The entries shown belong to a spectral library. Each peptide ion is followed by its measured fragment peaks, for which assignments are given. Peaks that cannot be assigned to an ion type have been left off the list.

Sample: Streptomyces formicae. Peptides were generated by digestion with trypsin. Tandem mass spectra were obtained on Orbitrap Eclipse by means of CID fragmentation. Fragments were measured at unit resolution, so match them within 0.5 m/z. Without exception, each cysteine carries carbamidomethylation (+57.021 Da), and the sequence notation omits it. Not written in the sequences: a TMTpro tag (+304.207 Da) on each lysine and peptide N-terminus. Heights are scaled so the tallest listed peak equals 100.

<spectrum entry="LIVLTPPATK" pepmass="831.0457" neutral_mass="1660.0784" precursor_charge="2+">
<mz>390.33 418.32 451.30 531.38 552.37 602.46 623.46 630.43 631.56 720.39 743.54 744.48 800.48 817.52 818.49 821.96 844.60 845.58 918.58 919.59 1031.67 1109.71 1130.72 1210.68 1243.82 1244.70</mz>
<i>3.8 20.4 5.5 24.3 5.0 1.6 2.5 28.2 1.5 6.3 43.6 4.3 9.4 100.0 9.6 10.1 47.4 5.4 29.3 4.3 16.2 2.1 20.1 2.6 16.6 3.4</i>
<ann>"a1" "b1" "y1" "b2" "y2" "a3" "y3" "b3" "b3 iso1" "y4" "b4" "b4 iso1" "y5-NH3" "y5" "y5 iso1" "prec-H2O(2+)" "b5" "b5 iso1" "y6" "y6 iso1" "y7" "b8" "y8" "b9" "y9" "y9 iso1"</ann>
</spectrum>
Posterior probability: 99%